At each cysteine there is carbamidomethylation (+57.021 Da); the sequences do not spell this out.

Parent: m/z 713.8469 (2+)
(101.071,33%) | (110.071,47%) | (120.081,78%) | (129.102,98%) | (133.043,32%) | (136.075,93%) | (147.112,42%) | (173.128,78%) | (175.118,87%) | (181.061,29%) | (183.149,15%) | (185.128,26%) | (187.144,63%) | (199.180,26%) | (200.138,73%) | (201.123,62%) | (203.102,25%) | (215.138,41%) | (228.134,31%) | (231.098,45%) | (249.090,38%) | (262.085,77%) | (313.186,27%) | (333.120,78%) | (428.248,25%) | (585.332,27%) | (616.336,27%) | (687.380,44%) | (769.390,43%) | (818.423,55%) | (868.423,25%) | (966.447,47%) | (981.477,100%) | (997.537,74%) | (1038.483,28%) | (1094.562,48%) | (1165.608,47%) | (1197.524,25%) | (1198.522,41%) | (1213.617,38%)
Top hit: NM[Oxidation]ALYMAVNIDR
Probability: 99%
PTMs: oxidation on M2
Molecular formula: C60H99N17O19S2
Calculated mass: 1425.6745 Da
Matched intensity: 34%
Bond coverage: 7 of 11
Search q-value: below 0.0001
Ion assignments:
136.08	imm Y
175.12	y1+
262.09	b2+
333.12	b3+
616.34	y5+
687.38	y6+
818.42	y7+
981.48	y8+
1094.56	y9+
1165.61	y10+

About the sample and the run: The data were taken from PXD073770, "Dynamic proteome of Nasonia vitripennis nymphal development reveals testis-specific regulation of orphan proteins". Species: Nasonia vitripennis. The digestion used trypsin. Data acquired on Q Exactive HF.